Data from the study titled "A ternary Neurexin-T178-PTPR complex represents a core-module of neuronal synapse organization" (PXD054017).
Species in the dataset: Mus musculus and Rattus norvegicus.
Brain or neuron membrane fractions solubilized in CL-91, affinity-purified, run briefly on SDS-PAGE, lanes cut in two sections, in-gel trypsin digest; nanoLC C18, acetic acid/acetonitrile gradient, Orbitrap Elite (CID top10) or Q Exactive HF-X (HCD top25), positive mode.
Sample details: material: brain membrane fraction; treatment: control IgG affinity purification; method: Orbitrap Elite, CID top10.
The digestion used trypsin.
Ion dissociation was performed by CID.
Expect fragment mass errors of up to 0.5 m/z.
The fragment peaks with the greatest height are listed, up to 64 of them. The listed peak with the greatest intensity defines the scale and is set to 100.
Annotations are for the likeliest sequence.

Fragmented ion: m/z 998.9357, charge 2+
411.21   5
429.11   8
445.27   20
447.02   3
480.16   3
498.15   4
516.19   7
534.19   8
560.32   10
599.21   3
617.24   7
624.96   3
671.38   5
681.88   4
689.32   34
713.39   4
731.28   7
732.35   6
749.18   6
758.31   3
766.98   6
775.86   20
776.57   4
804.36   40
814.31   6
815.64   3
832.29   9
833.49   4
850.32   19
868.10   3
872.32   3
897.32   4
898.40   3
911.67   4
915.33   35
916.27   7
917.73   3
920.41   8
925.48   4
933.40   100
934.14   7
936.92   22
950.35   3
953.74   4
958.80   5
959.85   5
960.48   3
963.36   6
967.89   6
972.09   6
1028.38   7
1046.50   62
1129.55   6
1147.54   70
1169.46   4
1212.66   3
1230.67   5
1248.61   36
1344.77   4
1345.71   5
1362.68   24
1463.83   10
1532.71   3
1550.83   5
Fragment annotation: 445.27 y4, 560.32 y5 +D, 689.32 y6 +E, 804.36 y7 +D, 933.40 y8 +E, 1046.50 y9 +I, 1147.54 y10 +T, 1248.61 y11 +T, 624.96 y11++, 1362.68 y12 +N, 681.88 y12++, 1463.83 y13 +T, 1550.83 y14 +S, 775.86 y14++, 920.41 y17++ +SSD, 447.02 b4, 534.19 b5 +S, 749.18 b7 +TN, 850.32 b8 +T, 671.38 y6-H2O, 1129.55 y10-H2O, 1230.67 y11-H2O, 1345.71 y12-NH3, 1532.71 y14-H2O, 429.11 b4-H2O, 516.19 b5-H2O, 617.24 b6-H2O, 731.28 b7-H2O, 832.29 b8-H2O
Peptide: [Formyl]-ESSDSTNTTIEDEDAKAR
Confidence: high
Elemental formula: C77H125N23O39
Theoretical neutral mass: 1995.8505 Da
Mass error: +3.2 ppm
Share of listed intensity explained: 73%
Backbone bonds with an ion: 12 of 17
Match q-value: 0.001
Measured neutral mass: 1995.857 Da
Order taken from the database: S2-D4, A15-R18